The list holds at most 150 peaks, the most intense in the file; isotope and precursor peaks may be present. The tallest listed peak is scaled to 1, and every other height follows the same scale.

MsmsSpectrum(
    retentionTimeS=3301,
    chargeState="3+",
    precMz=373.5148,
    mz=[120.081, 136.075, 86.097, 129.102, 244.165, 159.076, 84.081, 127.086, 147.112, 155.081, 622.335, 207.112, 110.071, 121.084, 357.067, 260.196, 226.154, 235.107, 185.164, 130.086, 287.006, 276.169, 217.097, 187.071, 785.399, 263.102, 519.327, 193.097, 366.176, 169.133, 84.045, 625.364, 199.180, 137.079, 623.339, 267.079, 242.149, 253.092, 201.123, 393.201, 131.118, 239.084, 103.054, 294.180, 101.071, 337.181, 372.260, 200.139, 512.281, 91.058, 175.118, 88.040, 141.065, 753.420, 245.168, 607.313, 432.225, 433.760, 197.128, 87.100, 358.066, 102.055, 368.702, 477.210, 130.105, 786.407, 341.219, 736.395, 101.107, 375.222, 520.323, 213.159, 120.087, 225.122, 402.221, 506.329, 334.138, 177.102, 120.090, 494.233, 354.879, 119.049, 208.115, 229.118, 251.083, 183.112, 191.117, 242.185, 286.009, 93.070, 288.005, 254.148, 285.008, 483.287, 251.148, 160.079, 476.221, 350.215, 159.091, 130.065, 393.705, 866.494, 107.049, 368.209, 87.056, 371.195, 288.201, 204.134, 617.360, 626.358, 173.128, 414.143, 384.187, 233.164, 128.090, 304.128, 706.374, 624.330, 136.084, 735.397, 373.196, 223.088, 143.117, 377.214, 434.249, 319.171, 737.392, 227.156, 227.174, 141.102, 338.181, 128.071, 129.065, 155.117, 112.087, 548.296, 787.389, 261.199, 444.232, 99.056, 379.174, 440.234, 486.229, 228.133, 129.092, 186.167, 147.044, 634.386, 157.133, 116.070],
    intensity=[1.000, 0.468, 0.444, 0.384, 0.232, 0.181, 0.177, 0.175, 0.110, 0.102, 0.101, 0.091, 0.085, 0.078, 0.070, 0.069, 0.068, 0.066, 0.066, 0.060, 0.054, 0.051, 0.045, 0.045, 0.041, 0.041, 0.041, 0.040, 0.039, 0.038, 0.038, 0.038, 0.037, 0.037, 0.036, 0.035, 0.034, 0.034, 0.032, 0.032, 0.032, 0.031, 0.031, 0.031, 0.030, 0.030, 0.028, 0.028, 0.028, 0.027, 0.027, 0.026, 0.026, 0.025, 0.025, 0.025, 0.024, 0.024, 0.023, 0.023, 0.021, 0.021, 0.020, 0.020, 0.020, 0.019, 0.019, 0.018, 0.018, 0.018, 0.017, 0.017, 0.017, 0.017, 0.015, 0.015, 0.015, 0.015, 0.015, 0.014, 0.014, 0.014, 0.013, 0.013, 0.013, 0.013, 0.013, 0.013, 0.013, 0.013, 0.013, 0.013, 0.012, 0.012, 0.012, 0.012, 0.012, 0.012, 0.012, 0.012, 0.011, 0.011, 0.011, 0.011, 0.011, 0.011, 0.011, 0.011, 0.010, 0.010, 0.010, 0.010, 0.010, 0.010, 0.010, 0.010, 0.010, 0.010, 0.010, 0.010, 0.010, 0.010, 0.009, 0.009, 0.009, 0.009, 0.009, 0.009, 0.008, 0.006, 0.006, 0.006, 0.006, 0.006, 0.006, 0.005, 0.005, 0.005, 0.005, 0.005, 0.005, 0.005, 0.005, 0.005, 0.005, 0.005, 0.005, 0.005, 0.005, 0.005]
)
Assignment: FDAYCFKPK, probability 99%
Mods: none | Chemical formula: C54H75N11O13S | Calculated mass: 1117.5267 Da | Mass error: -3.6 ppm | Matched intensity: 49% | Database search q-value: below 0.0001 | Species: Homo sapiens
Ion assignments: 120.081 immonium F, 136.075 immonium Y, 129.102 y1-H2O, 244.165 y2, 84.081 immonium K-NH3, 147.112 y1, 622.335 y5, 121.084 immonium F isotope, 226.154 y2-H2O, 235.107 a2, 130.086 y1-NH3, 785.399 y6, 263.102 b2, 519.327 y4, 137.079 immonium Y isotope, 623.339 y5 isotope, 393.201 y6 2+, 88.040 immonium D, 245.168 y2 isotope, 130.105 y1-H2O isotope, 786.407 y6 isotope, 101.107 immonium K, 334.138 b3, 393.705 y6 2+ isotope, 227.156 y2-H2O isotope, 486.229 y8 2+
Probable co-eluting peptide: GPVLQLHDLK (3+, m/z 373.89): 155.081 b2, 254.148 b3, 260.196 y2, 375.222 y3, 512.281 y4, 625.364 y5, 753.420 y6

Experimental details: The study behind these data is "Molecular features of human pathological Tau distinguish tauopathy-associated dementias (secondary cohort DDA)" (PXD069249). Source species: Homo sapiens. Sample conditions: material: brain tissue, Brodmann area 39; extract: sarkosyl-insoluble fraction; clinical group: progressive supranuclear palsy. The protease used was trypsin. For these measurements the instrument was Q Exactive HF and fragmentation was done by HCD.